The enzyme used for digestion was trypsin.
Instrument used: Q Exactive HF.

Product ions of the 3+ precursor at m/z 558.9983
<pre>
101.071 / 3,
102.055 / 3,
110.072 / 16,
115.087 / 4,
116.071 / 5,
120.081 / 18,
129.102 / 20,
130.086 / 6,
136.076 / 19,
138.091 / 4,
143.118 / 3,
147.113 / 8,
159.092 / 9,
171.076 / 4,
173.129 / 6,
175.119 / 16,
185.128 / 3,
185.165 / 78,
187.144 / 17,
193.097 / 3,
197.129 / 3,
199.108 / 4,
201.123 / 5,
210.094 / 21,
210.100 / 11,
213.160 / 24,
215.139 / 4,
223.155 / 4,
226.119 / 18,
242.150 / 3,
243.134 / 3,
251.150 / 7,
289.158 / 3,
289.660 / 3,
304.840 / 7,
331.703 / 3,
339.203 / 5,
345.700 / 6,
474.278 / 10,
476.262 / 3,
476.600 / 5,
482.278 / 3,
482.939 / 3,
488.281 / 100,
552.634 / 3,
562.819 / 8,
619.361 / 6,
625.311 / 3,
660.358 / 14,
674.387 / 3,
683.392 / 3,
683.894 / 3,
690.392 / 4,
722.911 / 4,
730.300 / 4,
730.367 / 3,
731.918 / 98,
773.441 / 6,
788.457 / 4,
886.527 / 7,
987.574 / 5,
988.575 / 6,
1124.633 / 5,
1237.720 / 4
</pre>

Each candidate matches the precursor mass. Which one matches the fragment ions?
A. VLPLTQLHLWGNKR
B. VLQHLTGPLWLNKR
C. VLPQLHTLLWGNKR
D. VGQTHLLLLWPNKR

Answer: C

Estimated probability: 0.99
Annotated peaks: 175.119 (y1), 474.278 (y4), 660.358 (y5), 773.441 (y6), 886.527 (y7), 987.574 (y8), 1124.633 (y9), 562.819 (y9++), 1237.720 (y10), 619.361 (y10++), 683.392 (y11++), 731.918 (y12++), 488.281 (y12+++), 788.457 (y13++), 213.160 (b2), 674.387 (y11-H2O++), 722.911 (y12-H2O++), 185.165 (a2), 187.144 (internal TL-CO), 197.129 (internal TL-H2O), 215.139 (internal TL), 223.155 (internal LH-CO), 226.119 (internal PQ), 242.150 (internal QL), 251.150 (internal LH), 339.203 (internal LPQ), 476.262 (internal PQLH), 690.392 (internal PQLHTL), 101.071 (immonium Q), 110.072 (immonium H), 159.092 (immonium W), 683.894 (y11++ isotope), 988.575 (y8 isotope)